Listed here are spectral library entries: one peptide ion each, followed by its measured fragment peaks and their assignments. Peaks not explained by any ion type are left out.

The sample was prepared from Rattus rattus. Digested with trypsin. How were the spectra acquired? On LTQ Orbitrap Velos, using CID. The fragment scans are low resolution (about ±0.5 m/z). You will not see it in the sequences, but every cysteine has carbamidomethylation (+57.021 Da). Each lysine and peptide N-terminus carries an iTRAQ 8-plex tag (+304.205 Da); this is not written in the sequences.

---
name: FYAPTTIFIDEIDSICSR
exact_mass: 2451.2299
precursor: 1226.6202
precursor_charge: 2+
mz_values: [424.41, 452.31, 453.29, 587.39, 604.57, 615.35, 616.45, 622.36, 623.46, 658.37, 686.51, 687.52, 850.53, 961.57, 967.64, 968.70, 979.55, 980.60, 985.67, 1080.64, 1094.57, 1095.58, 1098.67, 1099.83, 1245.87, 1354.67, 1355.62, 1358.95, 1467.68, 1468.80, 1473.86, 1474.89, 1568.86, 1669.86, 1716.05, 1748.81, 1749.95, 1750.86, 1766.91, 1767.92, 1830.95, 1838.00, 1838.93]
intensity_values: [9, 28, 5, 16, 10, 32, 9, 46, 11, 11, 50, 14, 10, 5, 10, 5, 38, 17, 9, 12, 20, 8, 9, 4, 4, 26, 21, 4, 12, 7, 16, 14, 7, 5, 5, 4, 11, 3, 86, 100, 13, 34, 28]
annotation: ["a1", "b1", "b1 isotope", "a2", "y10++", "b2", "b2 isotope", "y5", "y5 isotope", "a3", "b3", "b3 isotope", "y7", "y8-H2O", "b6-H2O", "b6-H2O isotope", "y8", "y8 isotope", "b6", "b7-H2O", "y9", "y9 isotope", "b7", "b7 isotope", "b8", "y11", "y11 isotope", "b9", "y12", "y12 isotope", "b10", "b10 isotope", "y13", "y14", "b12", "y15-H2O", "y15-NH3", "y15-NH3 isotope", "y15", "y15 isotope", "b13", "y16", "y16 isotope"]
Posterior probability: 99%

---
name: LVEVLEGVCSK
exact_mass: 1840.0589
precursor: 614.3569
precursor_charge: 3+
mz_values: [349.80, 399.42, 418.37, 427.87, 429.75, 451.40, 452.39, 492.42, 494.42, 517.39, 520.47, 522.94, 538.34, 539.39, 572.53, 589.37, 646.49, 647.45, 652.60, 680.38, 698.45, 699.43, 745.56, 746.54, 797.56, 854.55, 855.61, 858.70, 859.74, 983.61, 987.67, 988.62, 1044.72, 1045.66, 1143.75, 1144.75]
intensity_values: [17, 5, 6, 7, 8, 44, 6, 6, 14, 10, 4, 40, 63, 8, 44, 11, 15, 7, 7, 6, 100, 16, 31, 7, 10, 20, 5, 18, 6, 5, 25, 5, 50, 18, 30, 13]
annotation: ["y3++", "y4++", "b1", "y5++", "b5++", "y1", "y1 isotope", "y6++", "b6++", "b2", "y2-H2O", "b7++", "y2", "y2 isotope", "b8++", "y8-H2O++", "b3", "b3 isotope", "b9++", "y3-H2O", "y3", "y3 isotope", "b4", "b4 isotope", "y4", "y5", "y5 isotope", "b5", "b5 isotope", "y6", "b6", "b6 isotope", "b7", "b7 isotope", "b8", "b8 isotope"]
Posterior probability: 99%

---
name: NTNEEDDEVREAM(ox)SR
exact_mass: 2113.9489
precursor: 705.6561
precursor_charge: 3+
mz_values: [419.36, 520.39, 554.90, 617.32, 634.44, 763.45, 764.50, 818.78, 892.63, 1007.60, 1008.69, 1122.66, 1123.63, 1251.73]
intensity_values: [65, 41, 68, 70, 43, 59, 31, 31, 64, 100, 26, 40, 30, 31]
annotation: ["b1", "b2", "y9++", "b8-H2O++ or b3-NH3", "b3", "b4", "b4 isotope", "b11++", "b5", "b6", "b6 isotope", "b7", "b7 isotope", "b8"]
Posterior probability: 99%

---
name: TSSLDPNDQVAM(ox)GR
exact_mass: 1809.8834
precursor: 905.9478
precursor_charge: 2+
mz_values: [362.20, 406.32, 493.42, 549.34, 562.40, 675.56, 677.37, 678.43, 693.51, 790.61, 791.55, 792.45, 793.51, 808.48, 809.49, 877.48, 1003.52, 1004.62, 1118.55, 1134.62, 1135.65, 1318.69, 1405.69, 1406.79]
intensity_values: [4, 3, 2, 4, 4, 6, 14, 3, 5, 10, 2, 13, 4, 100, 23, 7, 70, 22, 5, 15, 5, 4, 6, 2]
annotation: ["y3-NH3", "b1", "b2", "y5", "b3-H2O", "b4-H2O", "y6", "y6 isotope", "b4", "b5-H2O", "b5-H2O isotope", "y7", "y7 isotope", "b5", "b5 isotope", "a6", "y9", "y9 isotope", "y10", "b8", "b8 isotope", "y12", "y13", "y13 isotope"]
Posterior probability: 99%